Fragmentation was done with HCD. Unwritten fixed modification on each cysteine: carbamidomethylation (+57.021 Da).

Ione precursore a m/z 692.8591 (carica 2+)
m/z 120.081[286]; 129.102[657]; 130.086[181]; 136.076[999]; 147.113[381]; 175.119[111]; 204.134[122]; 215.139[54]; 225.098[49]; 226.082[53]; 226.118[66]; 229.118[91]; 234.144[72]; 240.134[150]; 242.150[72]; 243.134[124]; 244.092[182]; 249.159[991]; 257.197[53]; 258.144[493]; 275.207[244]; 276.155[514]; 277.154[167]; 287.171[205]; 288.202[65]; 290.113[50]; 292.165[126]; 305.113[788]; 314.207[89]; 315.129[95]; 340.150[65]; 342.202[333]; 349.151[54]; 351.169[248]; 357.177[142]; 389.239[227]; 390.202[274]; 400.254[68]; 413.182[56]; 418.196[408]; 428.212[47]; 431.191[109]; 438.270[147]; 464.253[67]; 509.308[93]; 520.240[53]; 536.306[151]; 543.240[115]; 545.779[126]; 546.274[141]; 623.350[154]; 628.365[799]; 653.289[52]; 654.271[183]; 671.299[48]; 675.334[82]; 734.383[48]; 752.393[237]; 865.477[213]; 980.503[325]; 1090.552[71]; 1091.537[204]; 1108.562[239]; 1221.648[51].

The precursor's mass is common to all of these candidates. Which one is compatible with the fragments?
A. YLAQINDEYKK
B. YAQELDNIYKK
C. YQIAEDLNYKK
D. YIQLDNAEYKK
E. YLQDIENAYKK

It's E: YLQDIENAYKK. The b and y ions that match come to 6 for A, 4 for B, 5 for C, 8 for D and 12 for E.

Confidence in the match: confident, 99%
Assignments: 136.08 [immonium Y]; 249.16 [a2]; 129.10 [y1-H2O]; 147.11 [y1]; 980.50 [y8]; 275.21 [y2]; 1108.56 [y9]; 752.39 [y6]; 865.48 [y7]; 1091.54 [y9-NH3]; 130.09 [y1-NH3]; 277.15 [b2]; 623.35 [y5]; 438.27 [y3]; 357.18 [internal LQD]; 546.27 [y9-NH3 2+]; 545.78 [y9-H2O 2+]; 315.13 [internal ENA]; 509.31 [y4]; 1090.55 [y9-H2O]; 349.15 [internal NAY]; 520.24 [b4]; 257.20 [y2-H2O]; 1221.65 [y10]; 734.38 [y6-H2O]; 428.21 [internal IENA]